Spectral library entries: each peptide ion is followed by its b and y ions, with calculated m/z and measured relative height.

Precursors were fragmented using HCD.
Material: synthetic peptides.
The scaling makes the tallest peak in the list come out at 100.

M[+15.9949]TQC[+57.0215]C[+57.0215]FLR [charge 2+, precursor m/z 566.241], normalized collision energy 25
Mz 755.33 Int 100 <y5>
Mz 883.39 Int 90 <y6>
Mz 595.30 Int 41 <y4>
Mz 249.09 Int 39 <b2>
Mz 175.12 Int 38 <y1>
Mz 435.27 Int 27 <y3>
Mz 984.44 Int 27 <y7>
Mz 288.20 Int 22 <y2>
Mz 442.20 Int 16 <y6^2>
Mz 377.15 Int 12 <b3>
Mz 492.72 Int 9 <y7^2>
Mz 537.18 Int 5 <b4>
Mz 378.17 Int 2 <y5^2>
Mz 844.28 Int 2 <b6>
Mz 957.36 Int 2 <b7>

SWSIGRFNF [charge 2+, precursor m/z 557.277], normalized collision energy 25
Mz 840.44 Int 100 <y7>
Mz 274.12 Int 44 <b2>
Mz 640.32 Int 27 <y5>
Mz 753.40 Int 17 <y6>
Mz 361.15 Int 8 <b3>
Mz 166.09 Int 6 <y1>
Mz 948.47 Int 5 <b8>
Mz 687.36 Int 3 <b6>
Mz 834.43 Int 3 <b7>
Mz 280.13 Int 2 <y2>
Mz 513.76 Int 2 <y8^2>
Mz 474.74 Int 1 <b8^2>
Mz 583.30 Int 1 <y4>

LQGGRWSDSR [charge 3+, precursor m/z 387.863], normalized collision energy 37
Mz 262.15 Int 100 <y2>
Mz 175.12 Int 16 <y1>
Mz 464.21 Int 10 <y4>
Mz 650.29 Int 10 <y5>
Mz 460.72 Int 8 <y8^2>
Mz 377.18 Int 5 <y3>
Mz 524.75 Int 4 <y9^2>
Mz 242.15 Int 1 <b2>

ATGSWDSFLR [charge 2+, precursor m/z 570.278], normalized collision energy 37
Mz 637.33 Int 100 <y5>
Mz 967.46 Int 90 <y8>
Mz 522.30 Int 82 <y4>
Mz 823.41 Int 56 <y6>
Mz 175.12 Int 31 <y1>
Mz 910.44 Int 28 <y7>
Mz 173.09 Int 25 <b2>
Mz 435.27 Int 11 <y3>
Mz 288.20 Int 8 <y2>
Mz 1068.51 Int 6 <y9>
Mz 317.15 Int 3 <b4>
Mz 412.21 Int 2 <y6^2>

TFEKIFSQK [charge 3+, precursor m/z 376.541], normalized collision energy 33
Mz 147.11 Int 100 <y1>
Mz 509.27 Int 90 <y4>
Mz 362.20 Int 87 <y3>
Mz 622.36 Int 69 <y5>
Mz 249.12 Int 49 <b2>
Mz 750.45 Int 31 <y6>
Mz 275.17 Int 20 <y2>
Mz 375.73 Int 13 <y6^2>
Mz 491.26 Int 13 <b8^2>
Mz 513.78 Int 11 <y8^2>
Mz 879.49 Int 11 <y7>
Mz 440.25 Int 6 <y7^2>
Mz 619.34 Int 6 <b5>

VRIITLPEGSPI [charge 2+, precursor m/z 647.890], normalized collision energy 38
Mz 229.15 Int 100 <y2>
Mz 696.48 Int 26 <b6>
Mz 1066.63 Int 15 <b10>
Mz 922.57 Int 9 <b8>
Mz 583.39 Int 8 <b5>
Mz 979.59 Int 8 <b9>
Mz 256.18 Int 4 <b2>
Mz 132.10 Int 3 <y1>
Mz 599.30 Int 3 <y6>
Mz 316.19 Int 2 <y3>
Mz 369.26 Int 2 <b3>
Mz 482.34 Int 2 <b4>

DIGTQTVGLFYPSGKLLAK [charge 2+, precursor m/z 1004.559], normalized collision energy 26
Mz 1293.76 Int 100 <y12>
Mz 813.52 Int 59 <y8>
Mz 1123.65 Int 44 <y10>
Mz 976.58 Int 40 <y9>
Mz 890.50 Int 25 <y17^2>
Mz 1392.82 Int 25 <y13>
Mz 1493.87 Int 25 <y14>
Mz 715.36 Int 16 <b7>
Mz 1236.74 Int 14 <y11>
Mz 947.05 Int 13 <y18^2>
Mz 616.29 Int 12 <b6>
Mz 218.15 Int 11 <y2>
Mz 885.47 Int 11 <b9>
Mz 1032.54 Int 10 <b10>
Mz 811.47 Int 9 <y15^2>
Mz 387.19 Int 8 <b4>
Mz 515.25 Int 8 <b5>
Mz 861.99 Int 8 <y16^2>
Mz 1195.60 Int 8 <b11>
Mz 444.32 Int 7 <y4>
Mz 772.38 Int 7 <b8>
Mz 331.23 Int 6 <y3>
Mz 229.12 Int 5 <b2>
Mz 286.14 Int 5 <b3>
Mz 747.44 Int 5 <y14^2>
Mz 147.11 Int 4 <y1>
Mz 629.43 Int 4 <y6>
Mz 1621.93 Int 4 <y15>
Mz 1790.97 Int 4 <b17>
Mz 716.47 Int 3 <y7>
Mz 1677.88 Int 3 <b16>
Mz 572.41 Int 2 <y5>
Mz 696.92 Int 2 <y13^2>
Mz 839.45 Int 2 <b16^2>
Mz 931.51 Int 2 <b18^2>
Mz 1780.00 Int 1 <y17>
Mz 1862.01 Int 1 <b18>

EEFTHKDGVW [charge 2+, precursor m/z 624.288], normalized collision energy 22
Mz 205.10 Int 100 <y1>
Mz 495.25 Int 100 <y8^2>
Mz 522.24 Int 100 <b9^2>
Mz 1043.48 Int 100 <b9>
Mz 741.37 Int 50 <y6>

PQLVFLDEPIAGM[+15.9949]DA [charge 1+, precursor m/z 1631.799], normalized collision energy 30
Mz 690.31 Int 100 <y7>
Mz 339.20 Int 94 <b3>
Mz 438.27 Int 64 <b4>
Mz 226.12 Int 58 <b2>
Mz 813.45 Int 43 <b7>
Mz 698.42 Int 36 <b6>
Mz 585.34 Int 35 <b5>
Mz 942.49 Int 33 <b8>
Mz 480.18 Int 25 <y5>
Mz 1152.63 Int 12 <b10>
Mz 352.12 Int 10 <y3>
Mz 1194.53 Int 9 <y11>
Mz 819.36 Int 8 <y8>
Mz 1039.55 Int 7 <b9>

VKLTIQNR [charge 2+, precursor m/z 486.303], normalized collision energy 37
Mz 744.44 Int 100 <y6>
Mz 631.35 Int 61 <y5>
Mz 175.12 Int 26 <y1>
Mz 530.30 Int 15 <y4>
Mz 228.17 Int 9 <b2>
Mz 417.22 Int 7 <y3>
Mz 436.77 Int 6 <y7^2>
Mz 872.53 Int 6 <y7>
Mz 341.25 Int 5 <b3>
Mz 289.16 Int 3 <y2>

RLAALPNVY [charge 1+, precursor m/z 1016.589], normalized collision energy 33
Mz 492.25 Int 100 <y4>
Mz 525.35 Int 77 <b5>
Mz 835.51 Int 49 <b8>
Mz 412.27 Int 39 <b4>
Mz 736.45 Int 38 <b7>
Mz 605.33 Int 15 <y5>
Mz 341.23 Int 11 <b3>